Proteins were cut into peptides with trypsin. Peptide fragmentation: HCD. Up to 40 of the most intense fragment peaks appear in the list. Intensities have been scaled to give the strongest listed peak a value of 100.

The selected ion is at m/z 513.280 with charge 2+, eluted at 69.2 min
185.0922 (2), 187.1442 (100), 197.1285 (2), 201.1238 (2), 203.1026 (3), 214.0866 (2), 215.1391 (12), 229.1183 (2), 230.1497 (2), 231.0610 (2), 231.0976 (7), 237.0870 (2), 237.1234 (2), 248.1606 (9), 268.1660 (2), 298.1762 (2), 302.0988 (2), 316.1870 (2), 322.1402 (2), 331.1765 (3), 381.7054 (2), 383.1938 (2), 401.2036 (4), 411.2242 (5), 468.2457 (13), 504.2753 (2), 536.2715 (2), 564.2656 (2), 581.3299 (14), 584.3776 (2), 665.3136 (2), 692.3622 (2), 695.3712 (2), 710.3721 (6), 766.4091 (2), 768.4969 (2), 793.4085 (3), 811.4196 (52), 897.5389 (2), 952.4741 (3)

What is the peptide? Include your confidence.
TITEIGYTK
Chance of being right: 99%

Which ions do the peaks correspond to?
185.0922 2 unknown
187.1442 100 a2
197.1285 2 b2-H2O
201.1238 2 unknown
203.1026 3 int. TE-CO
214.0866 2 unknown
215.1391 12 b2
229.1183 2 unknown
230.1497 2 y2-H2O
231.0610 2 unknown
231.0976 7 int. TE
237.0870 2 unknown
237.1234 2 unknown
248.1606 9 y2
268.1660 2 unknown
298.1762 2 b3-H2O
302.0988 2 unknown
316.1870 2 b3
322.1402 2 int. GYT
331.1765 3 unknown
381.7054 2 unknown
383.1938 2 unknown
401.2036 4 int. TEIG
411.2242 5 y3
468.2457 13 y4
504.2753 2 prec-H2O^2+
536.2715 2 unknown
564.2656 2 unknown
581.3299 14 y5
584.3776 2 unknown
665.3136 2 unknown
692.3622 2 y6-H2O
695.3712 2 unknown
710.3721 6 y6
766.4091 2 unknown
768.4969 2 unknown
793.4085 3 y7-H2O
811.4196 52 y7
897.5389 2 unknown
952.4741 3 unknown

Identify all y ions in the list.
y2, y3, y4, y5, y6 and y7.

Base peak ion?
The peak at m/z 187.1442 is a2: the first 2 residues (TI), charge 1+, minus CO.

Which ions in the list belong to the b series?
b2 and b3.